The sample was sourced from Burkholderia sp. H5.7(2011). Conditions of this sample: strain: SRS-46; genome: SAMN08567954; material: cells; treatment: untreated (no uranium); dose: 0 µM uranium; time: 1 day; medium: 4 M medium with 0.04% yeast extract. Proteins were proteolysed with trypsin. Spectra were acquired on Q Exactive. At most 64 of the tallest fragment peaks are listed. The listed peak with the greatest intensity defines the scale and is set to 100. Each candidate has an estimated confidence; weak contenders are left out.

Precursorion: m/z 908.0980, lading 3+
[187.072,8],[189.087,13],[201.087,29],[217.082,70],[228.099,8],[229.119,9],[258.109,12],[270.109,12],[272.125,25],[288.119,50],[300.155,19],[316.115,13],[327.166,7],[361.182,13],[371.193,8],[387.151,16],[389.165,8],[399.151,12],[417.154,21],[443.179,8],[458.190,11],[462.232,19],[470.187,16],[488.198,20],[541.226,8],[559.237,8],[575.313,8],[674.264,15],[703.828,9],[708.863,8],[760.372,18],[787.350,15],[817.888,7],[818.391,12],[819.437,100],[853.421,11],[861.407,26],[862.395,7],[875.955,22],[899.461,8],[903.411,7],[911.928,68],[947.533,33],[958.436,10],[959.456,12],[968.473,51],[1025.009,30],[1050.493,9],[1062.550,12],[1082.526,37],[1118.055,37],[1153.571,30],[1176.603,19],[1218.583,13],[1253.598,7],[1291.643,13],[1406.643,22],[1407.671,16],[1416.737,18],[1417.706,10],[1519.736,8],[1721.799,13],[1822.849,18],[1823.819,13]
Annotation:
| m/z | ion |
|---|---|
| 819.437 | y7 |
| 217.082 | b2 |
| 911.928 | y16(2+) |
| 968.473 | y17(2+) |
| 288.119 | b3 |
| 1118.055 | y20(2+) |
| 1082.526 | y19(2+) |
| 947.533 | y8 |
| 1153.571 | y21(2+) |
| 1025.009 | y18(2+) |
| 201.087 | internal AE |
| 861.407 | y15(2+) |
| 272.125 | internal AEA |
| 1406.643 | y12 |
| 417.154 | b4 |
| 488.198 | b5 |
| 462.232 | y4 |
| 1176.603 | y10 |
| 300.155 | internal ADL |
| 760.372 | y13(2+) |
| 1822.849 | y16 |
| 387.151 | internal DAEA |
| 470.187 | b5-H2O |
| 787.350 | b8 |
| 674.264 | b7 |
| 1721.799 | y15 |
| 1291.643 | y11 |
| 189.087 | a2 |
| 361.182 | y3 |
| 316.115 | internal DAE |
| 959.456 | y17-H2O(2+) |
| 270.109 | b3-H2O |
| 818.391 | y14(2+) iso1 |
| 1062.550 | y9 |
| 399.151 | b4-H2O |
| 258.109 | internal AAD |
| 458.190 | internal IDDN |
| 703.828 | y12(2+) |
| 229.119 | internal DL |
| 389.165 | a4 |
| 371.193 | internal AADL |
| 575.313 | y5 |
| 541.226 | b6-H2O |
| 187.072 | internal DA |
| 1519.736 | y13 |
| 559.237 | b6 |
| 903.411 | y16-NH3(2+) |
| 1253.598 | y23(2+) |
| 817.888 | y14(2+) |
Best hit: TDAEAADLITSDIDDNDKPFLTGER (secure, 99%)
Calculated mass: 2721.2617 Da
Mass error: +3.8 ppm
Share of listed intensity explained: 86%
Neutral mass: 2721.272 Da
Order taken from the database: T1-D2, P19-F20, G23-R25